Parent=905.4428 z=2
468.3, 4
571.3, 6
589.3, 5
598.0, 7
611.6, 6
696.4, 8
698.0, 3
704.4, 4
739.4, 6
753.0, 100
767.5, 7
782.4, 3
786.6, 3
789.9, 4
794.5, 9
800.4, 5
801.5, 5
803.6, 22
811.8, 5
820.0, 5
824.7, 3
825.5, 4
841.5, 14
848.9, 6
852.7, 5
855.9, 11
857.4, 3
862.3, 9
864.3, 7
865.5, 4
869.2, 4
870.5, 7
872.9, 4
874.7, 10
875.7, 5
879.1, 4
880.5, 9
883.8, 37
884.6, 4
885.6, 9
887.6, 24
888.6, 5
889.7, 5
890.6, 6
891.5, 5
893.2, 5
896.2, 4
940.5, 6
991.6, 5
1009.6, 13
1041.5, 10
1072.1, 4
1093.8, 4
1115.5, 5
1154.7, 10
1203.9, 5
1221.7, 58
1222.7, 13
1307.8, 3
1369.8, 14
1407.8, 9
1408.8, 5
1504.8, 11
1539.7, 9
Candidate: GFTPWPDELAETYRK 0.99
Elemental formula: C84H120N20O25
Monoisotopic mass: 1808.8733 Da
Error: -1.3 ppm
Intensity explained: 46%
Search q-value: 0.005
Protein: 2,3-dihydroxybenzoate-AMP ligase (dhbE, P40871)
Species: Bacillus subtilis
Ion assignments: 696.4 y5; 767.5 y6; 880.5 y7; 1009.6 y8; 1221.7 y10; 1407.8 y11; 704.4 y11++; 1504.8 y12; 753.0 y12++; 803.6 y13++; 589.3 b5; 991.6 y8-H2O; 794.5 y13-H2O++; 571.3 b5-H2O; 1222.7 y10 iso1; 1408.8 y11 iso1

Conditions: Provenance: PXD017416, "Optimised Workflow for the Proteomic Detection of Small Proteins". Sampled organism(s): Bacillus subtilis subsp. subtilis str. 168. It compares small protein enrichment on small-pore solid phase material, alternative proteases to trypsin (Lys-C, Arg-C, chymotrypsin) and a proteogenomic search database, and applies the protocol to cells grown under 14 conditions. Sample details: strain: 168 trp+; material: cells; extract: Lys-C digest; method: LTQ Orbitrap Elite, CID. Enzyme: trypsin. Fragmentation was carried out by CID. Low-resolution MS/MS; allow 0.5 m/z on fragment masses.